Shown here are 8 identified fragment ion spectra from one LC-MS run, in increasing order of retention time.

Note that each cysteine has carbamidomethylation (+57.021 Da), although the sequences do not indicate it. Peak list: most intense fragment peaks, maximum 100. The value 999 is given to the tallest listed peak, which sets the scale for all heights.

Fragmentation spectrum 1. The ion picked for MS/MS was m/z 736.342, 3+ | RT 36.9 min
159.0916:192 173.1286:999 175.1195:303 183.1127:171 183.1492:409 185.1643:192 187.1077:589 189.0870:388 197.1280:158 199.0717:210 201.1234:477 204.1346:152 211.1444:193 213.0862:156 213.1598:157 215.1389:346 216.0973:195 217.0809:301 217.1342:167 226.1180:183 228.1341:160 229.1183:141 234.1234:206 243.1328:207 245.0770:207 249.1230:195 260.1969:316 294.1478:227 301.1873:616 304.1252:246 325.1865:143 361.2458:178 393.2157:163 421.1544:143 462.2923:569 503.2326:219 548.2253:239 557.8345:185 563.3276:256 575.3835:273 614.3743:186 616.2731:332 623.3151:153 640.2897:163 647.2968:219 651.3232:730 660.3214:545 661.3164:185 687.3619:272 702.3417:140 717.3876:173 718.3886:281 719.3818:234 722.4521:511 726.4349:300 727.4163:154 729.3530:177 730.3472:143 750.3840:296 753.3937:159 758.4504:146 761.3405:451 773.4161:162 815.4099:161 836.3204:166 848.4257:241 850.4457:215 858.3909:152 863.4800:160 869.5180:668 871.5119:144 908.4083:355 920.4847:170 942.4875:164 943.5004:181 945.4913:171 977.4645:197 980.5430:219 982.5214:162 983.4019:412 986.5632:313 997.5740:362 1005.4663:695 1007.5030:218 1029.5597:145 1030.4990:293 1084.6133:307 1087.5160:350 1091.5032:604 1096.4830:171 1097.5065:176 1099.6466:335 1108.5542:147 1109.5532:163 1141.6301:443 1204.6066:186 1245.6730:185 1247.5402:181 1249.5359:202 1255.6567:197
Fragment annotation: 175.12: y1 +R; 660.32: y5; 773.42: y6 +I; 1030.50: y8 +PC; 1087.52: y9 +G; 1247.54: y10 +C; 249.12: a2; 730.35: prec-H2O³⁺; 159.09: imm W
Candidate peptides:
1. EFGGTVLANACGPCIGQWNR, 90%
Formula: C94H143N29O29S2
Order taken from the database: E1-A10, P13-C14, G16-N19

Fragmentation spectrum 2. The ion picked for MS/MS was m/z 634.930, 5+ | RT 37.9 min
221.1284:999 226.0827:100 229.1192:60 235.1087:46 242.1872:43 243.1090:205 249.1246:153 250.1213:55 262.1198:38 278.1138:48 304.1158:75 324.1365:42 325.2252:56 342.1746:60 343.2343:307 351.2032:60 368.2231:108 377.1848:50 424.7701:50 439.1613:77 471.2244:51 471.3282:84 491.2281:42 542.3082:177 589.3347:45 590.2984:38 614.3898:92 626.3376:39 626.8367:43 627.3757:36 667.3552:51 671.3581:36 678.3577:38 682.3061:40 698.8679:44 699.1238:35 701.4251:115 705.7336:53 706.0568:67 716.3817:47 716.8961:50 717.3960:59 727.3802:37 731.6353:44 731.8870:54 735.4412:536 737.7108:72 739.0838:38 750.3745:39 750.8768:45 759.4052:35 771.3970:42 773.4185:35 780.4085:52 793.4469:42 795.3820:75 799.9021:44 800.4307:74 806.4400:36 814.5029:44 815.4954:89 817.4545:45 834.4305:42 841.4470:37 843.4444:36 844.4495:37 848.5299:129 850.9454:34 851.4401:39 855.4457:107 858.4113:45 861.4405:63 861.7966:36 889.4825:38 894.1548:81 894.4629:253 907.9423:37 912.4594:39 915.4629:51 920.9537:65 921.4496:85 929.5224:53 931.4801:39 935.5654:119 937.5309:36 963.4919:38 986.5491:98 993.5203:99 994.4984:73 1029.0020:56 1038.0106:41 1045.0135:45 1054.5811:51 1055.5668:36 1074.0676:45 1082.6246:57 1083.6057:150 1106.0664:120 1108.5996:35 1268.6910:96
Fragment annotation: 343.23: y3 +PVK; 471.33: y4 +K; 735.44: y6 +TY; 368.22: y6²⁺; 848.53: y7 +I; 424.77: y7²⁺; 935.57: y8 +S; 1082.62: y9 +F; 1268.69: y11 +GE; 841.45: y14²⁺ +HYL; 1106.07: y19²⁺; 737.71: y19³⁺; 780.41: y20³⁺ +K; 894.15: y23³⁺ +VEI; 249.12: b2 +TF; 491.23: b4 +NQ; 590.30: b5 +V; 1045.01: b18²⁺; 325.23: y3-H2O; 626.34: y11-NH3²⁺; 861.44: y15-NH3²⁺; 1074.07: y19-CH4SO²⁺; 221.13: a2; 229.12: int. VE; 235.11: int. FS; 242.19: int. IK; 243.11: int. NQ; 262.12: int. FN; 471.22: int. NQVE; 626.84: y11-NH3²⁺ iso1
Candidate peptides:
1. TFNQVEIKPEM[Oxidation]VGHYLGEFSITYKPVK, 98%
Formula: C147H224N34O42S
From protein: 40S ribosomal protein S15 (pdam_00010387, A0A3M6UR16)
Order taken from the database: T1-F2, N3-Q4, E6-I7, P9-G13, H14-L16, G17-E18, T22-Y23, P25-K27
Another precursor seems to contribute: NYVVLNDMFR/2 at m/z 635.82, with 278.11: b2; 377.18: b3; 589.33: b5; 795.38: y6; 993.52: y8

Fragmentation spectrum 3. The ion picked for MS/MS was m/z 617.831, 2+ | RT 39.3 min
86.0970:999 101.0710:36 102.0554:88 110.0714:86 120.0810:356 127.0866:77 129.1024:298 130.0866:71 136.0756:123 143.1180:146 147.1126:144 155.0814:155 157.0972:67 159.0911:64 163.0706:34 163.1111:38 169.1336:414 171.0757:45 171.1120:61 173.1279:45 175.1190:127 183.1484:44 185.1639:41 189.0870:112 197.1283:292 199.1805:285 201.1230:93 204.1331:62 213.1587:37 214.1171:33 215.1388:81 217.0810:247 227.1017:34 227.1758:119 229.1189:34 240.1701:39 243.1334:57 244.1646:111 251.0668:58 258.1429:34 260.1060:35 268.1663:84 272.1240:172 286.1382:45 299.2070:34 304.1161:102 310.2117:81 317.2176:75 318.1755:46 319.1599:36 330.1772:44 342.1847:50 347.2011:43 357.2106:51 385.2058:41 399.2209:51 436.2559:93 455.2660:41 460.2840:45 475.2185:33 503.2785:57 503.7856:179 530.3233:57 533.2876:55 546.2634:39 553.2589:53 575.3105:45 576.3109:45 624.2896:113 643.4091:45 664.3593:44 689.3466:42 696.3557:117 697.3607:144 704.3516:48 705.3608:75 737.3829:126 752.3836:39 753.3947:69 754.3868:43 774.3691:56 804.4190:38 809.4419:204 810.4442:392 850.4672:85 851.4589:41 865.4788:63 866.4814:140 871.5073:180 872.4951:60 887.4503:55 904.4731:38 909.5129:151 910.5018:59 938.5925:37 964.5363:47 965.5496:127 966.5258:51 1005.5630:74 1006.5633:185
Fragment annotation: 147.11: y1 +K; 318.18: y3 +GN; 530.32: y5 +LV; 643.41: y6 +I; 871.51: y8 +PM; 436.26: y8²⁺; 217.08: b2 +SE; 129.10: y1-H2O; 130.09: y1-NH3; 189.09: a2; 342.18: int. PMI; 455.27: int. PMIL; 86.10: imm L/I; 102.06: imm E; 120.08: imm F
Candidate peptides:
1. SEFPMILVGNK, 99%
Formula: C56H91N13O16S
Order taken from the database: S1-E2, P4-M5, L7-V8, G9-N10
Another precursor seems to contribute: GVGIISEGTETVEDIATR/3 at m/z 616.32, with 157.10: b2; 175.12: y1; 214.12: b3; 347.20: y3; 460.28: y4; 575.31: y5; 704.35: y6; 904.47: y8

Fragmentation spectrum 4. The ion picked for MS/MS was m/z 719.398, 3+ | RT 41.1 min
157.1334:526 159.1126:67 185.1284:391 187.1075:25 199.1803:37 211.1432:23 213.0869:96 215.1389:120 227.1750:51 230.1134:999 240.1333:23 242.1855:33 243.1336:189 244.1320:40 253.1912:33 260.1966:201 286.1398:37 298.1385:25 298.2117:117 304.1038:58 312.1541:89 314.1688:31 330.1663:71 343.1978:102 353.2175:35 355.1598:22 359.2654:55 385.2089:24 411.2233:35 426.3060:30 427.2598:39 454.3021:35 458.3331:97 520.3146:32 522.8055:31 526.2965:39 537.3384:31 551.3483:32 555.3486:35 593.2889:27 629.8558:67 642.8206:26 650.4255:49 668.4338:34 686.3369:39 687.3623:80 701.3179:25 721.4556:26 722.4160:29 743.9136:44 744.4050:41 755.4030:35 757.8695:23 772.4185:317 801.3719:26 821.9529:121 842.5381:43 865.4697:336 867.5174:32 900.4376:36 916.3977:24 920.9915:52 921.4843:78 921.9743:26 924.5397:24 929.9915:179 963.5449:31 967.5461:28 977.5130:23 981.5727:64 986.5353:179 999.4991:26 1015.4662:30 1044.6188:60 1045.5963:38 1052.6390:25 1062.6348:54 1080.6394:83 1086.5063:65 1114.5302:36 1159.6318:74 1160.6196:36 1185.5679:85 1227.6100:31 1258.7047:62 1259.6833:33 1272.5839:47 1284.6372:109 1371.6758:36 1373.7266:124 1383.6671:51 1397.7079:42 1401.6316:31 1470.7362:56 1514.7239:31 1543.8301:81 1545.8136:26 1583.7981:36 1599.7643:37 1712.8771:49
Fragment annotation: 260.20: y2 +IK; 359.27: y3 +V; 458.33: y4 +V; 842.54: y7 +RLD; 522.81: y9²⁺ +SD; 1159.63: y10 +D; 1258.70: y11 +V; 629.86: y11²⁺; 1373.73: y12 +D; 687.36: y12²⁺; 743.91: y13²⁺ +I; 1543.83: y14 +G; 772.42: y14²⁺; 821.95: y15²⁺ +V; 865.47: y16²⁺ +S; 929.99: y17²⁺ +E; 986.54: y18²⁺ +L; 185.13: b2 +AI; 298.21: b3 +L; 427.26: b4 +E; 1470.74: b14; 242.19: y2-H2O; 555.35: y5-H2O; 668.43: y6-H2O; 920.99: y17-H2O²⁺; 921.48: y17-NH3²⁺; 157.13: a2; 159.11: int. SV-CO; 187.11: int. SV; 199.18: int. IL-CO; 215.14: int. LE-CO; 227.18: int. IL; 243.13: int. LE; 286.14: int. GID; 312.15: int. LES-H2O; 314.17: int. DVV; 330.17: int. LES; 385.21: int. VGID
Candidate peptides:
1. AILESVGIDVDSDRLDVVIK, 99%
Formula: C94H162N24O33
From protein: Large ribosomal subunit protein P2 (pdam_00016913, A0A3M6UKY9)
Order taken from the database: A1-I2, S12-D13, L15-D16, I19-K20

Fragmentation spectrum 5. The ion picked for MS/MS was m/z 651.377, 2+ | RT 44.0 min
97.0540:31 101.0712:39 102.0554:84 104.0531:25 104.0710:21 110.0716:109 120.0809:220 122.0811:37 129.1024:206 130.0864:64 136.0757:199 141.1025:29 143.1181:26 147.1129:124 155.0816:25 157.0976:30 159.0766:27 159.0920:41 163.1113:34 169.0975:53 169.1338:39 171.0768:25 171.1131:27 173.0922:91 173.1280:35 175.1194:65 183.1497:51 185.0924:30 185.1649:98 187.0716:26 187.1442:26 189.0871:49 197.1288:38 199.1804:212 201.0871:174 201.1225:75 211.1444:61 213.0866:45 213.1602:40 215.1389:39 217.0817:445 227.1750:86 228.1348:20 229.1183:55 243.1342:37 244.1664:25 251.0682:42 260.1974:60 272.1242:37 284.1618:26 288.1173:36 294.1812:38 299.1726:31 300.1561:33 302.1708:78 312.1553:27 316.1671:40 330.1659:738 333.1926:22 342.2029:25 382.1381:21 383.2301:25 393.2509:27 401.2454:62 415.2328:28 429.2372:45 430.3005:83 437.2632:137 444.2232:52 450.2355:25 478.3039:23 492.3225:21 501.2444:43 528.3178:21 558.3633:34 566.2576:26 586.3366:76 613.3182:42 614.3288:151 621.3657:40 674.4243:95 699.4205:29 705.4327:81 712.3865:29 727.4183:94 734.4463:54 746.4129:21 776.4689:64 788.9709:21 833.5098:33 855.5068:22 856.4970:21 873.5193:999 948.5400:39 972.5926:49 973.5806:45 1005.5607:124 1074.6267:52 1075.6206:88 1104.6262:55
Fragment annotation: 147.11: y1 +K; 260.20: y2 +L; 430.30: y4 +GL; 558.36: y5 +Q; 705.43: y6 +F; 776.47: y7 +A; 873.52: y8 +P; 437.26: y8²⁺; 972.59: y9 +V; 217.08: b2 +TD; 330.17: b3 +L; 429.24: b4 +V; 129.10: y1-H2O; 130.09: y1-NH3; 856.50: y8-NH3; 312.16: b3-H2O; 189.09: a2; 302.17: a3; 141.10: int. PA-CO; 143.12: int. GL-CO; 169.10: int. PA; 169.13: int. VP-CO; 171.11: int. GL; 185.16: int. LV-CO; 197.13: int. VP; 199.18: int. LL-CO; 201.12: int. DL-CO; 213.16: int. LV; 227.18: int. LL; 229.12: int. DL; 299.17: int. QGL; 316.17: int. PAF; 415.23: int. VPAF; 444.22: int. PAFQ; 501.24: int. PAFQG; 614.33: int. PAFQGL; 101.07: imm Q; 120.08: imm F
Candidate peptides:
1. TDLVPAFQGLLK, 99%
Formula: C61H100N14O17
Order taken from the database: T1-D2, G9-L10

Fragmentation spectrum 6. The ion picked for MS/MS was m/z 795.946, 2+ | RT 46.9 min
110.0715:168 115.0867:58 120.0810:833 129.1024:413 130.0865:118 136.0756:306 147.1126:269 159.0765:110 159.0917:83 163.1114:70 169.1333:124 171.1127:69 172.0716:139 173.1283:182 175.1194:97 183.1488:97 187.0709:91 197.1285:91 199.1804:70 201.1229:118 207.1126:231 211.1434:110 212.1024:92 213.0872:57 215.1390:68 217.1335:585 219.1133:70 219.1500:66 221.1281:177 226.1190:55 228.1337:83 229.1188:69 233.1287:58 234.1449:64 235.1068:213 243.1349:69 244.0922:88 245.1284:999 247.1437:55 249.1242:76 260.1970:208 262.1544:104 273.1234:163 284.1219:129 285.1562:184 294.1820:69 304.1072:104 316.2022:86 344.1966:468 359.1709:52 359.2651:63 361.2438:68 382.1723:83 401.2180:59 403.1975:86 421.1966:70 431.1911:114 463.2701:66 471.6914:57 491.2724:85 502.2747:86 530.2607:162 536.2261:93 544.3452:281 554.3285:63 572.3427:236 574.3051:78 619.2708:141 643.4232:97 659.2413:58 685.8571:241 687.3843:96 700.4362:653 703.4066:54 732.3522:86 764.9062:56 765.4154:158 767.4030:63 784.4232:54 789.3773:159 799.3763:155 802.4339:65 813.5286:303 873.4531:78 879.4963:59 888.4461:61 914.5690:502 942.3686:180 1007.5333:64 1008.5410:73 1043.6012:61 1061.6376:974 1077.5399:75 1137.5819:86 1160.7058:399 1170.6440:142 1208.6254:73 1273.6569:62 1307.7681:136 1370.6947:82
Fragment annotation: 147.11: y1 +K; 260.20: y2 +I; 359.27: y3 +V; 544.35: y5 +GQ; 643.42: y6 +V; 700.44: y7 +G; 813.53: y8 +L; 914.57: y9 +T; 1061.64: y10 +F; 1160.71: y11 +V; 1307.77: y12 +F; 187.07: b2 +GE; 284.12: b3 +P; 431.19: b4 +F; 530.26: b5 +V; 129.10: y1-H2O; 130.09: y1-NH3; 572.34: y11-NH3²⁺; 873.45: b8-H2O; 159.08: a2; 403.20: a4; 285.16: int. VGQ; 344.20: int. PFV; 120.08: imm F
Candidate peptides:
1. GEPFVFTLGVGQVIK, 99%
Formula: C76H119N17O20
From protein: peptidylprolyl isomerase (PMEA_00032234, A0AAU9XV43)
Order taken from the database: G1-E2, G11-Q12

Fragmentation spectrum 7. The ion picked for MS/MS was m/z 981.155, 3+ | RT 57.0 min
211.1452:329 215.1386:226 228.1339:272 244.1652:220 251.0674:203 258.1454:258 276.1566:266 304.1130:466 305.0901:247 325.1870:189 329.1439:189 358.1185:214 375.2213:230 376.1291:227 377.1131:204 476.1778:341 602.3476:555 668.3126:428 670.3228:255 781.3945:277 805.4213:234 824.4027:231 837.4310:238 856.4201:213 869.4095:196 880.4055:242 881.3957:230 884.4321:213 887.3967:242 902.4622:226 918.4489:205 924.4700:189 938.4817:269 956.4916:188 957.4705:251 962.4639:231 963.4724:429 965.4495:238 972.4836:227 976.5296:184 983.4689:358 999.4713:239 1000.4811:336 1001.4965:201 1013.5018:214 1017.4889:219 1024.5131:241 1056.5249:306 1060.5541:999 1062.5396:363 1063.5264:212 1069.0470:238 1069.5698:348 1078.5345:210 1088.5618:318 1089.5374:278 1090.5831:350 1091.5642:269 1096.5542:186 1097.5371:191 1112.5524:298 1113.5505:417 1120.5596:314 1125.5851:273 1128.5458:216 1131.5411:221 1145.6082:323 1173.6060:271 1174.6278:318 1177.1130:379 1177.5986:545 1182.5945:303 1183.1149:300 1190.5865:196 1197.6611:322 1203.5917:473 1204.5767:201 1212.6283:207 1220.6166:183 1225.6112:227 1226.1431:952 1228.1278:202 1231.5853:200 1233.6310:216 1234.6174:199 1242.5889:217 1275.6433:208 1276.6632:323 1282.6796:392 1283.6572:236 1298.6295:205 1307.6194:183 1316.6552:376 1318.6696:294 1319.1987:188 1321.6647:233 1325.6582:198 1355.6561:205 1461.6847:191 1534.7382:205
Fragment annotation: 884.43: y7; 999.47: y8 +D; 1242.59: y10 +DK; 1355.66: y11 +L; 856.42: y14²⁺ +LDQ; 956.49: y16²⁺ +SL; 1056.52: y18²⁺ +SI; 1120.56: y19²⁺ +Q; 1177.11: y20²⁺ +I; 1233.63: y21²⁺ +I; 329.14: b3 +VDN; 476.18: b4 +M[Oxidation]; 1534.74: y13-CH4SO; 1088.56: y19-CH4SO²⁺; 1298.63: y22-NH3²⁺; 1013.50: b9-NH3; 1212.63: b11-H2O
Candidate peptides:
1. VDNM[Oxidation]IIQSISLLDQLDKDINTFSM[Oxidation]R, 90%
Formula: C125H209N33O44S2
Order taken from the database: V1-N3, S8-I9, S10-L11, L12-Q14, D16-K17, I19-R25

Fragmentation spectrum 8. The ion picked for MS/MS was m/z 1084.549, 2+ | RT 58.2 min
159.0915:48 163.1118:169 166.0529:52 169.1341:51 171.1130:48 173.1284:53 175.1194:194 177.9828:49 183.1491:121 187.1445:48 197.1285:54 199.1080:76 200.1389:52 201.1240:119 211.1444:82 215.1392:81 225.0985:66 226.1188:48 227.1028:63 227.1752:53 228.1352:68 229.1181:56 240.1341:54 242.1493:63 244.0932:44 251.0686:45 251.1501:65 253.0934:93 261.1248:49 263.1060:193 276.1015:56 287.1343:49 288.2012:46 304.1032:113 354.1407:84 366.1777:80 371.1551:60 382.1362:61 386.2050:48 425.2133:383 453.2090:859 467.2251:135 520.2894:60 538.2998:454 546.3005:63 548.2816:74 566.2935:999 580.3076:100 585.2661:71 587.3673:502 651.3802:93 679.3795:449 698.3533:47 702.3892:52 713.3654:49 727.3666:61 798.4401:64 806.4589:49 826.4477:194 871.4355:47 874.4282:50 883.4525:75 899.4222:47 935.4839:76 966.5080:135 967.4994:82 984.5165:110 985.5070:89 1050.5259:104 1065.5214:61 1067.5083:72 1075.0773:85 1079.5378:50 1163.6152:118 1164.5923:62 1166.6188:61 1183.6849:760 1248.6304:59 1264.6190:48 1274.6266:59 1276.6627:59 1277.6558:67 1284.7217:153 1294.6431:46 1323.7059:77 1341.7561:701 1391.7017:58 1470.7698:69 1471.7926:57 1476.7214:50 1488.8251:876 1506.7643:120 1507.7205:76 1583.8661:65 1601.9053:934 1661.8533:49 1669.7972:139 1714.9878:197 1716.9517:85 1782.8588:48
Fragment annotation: 175.12: y1 +R; 546.30: y6; 806.46: y8 +FI; 935.48: y9 +E; 1050.53: y10 +D; 1163.62: y11 +I; 1391.70: y13 +DL; 1506.76: y14 +D; 1669.80: y15 +Y; 1782.86: y16 +L; 201.12: b2 +VT; 386.21: b4 +GQ; 883.45: y16-NH3²⁺; 240.13: b3-H2O; 173.13: a2
Candidate peptides:
1. VTGQLYDDLIDEFIGAATAR, 90%
Formula: C96H150N24O33
Order taken from the database: V1-T2, G3-Q4, D8-L9, F13-I14, G15-A19

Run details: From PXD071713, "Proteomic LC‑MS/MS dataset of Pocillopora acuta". Sampled organism(s): Pocillopora acuta. Conditions of this sample: material: whole larvae (pool of 10); time: stage 4 settler. Proteolysis was carried out with trypsin. Fragment spectra were generated by HCD and measured on Q Exactive HF.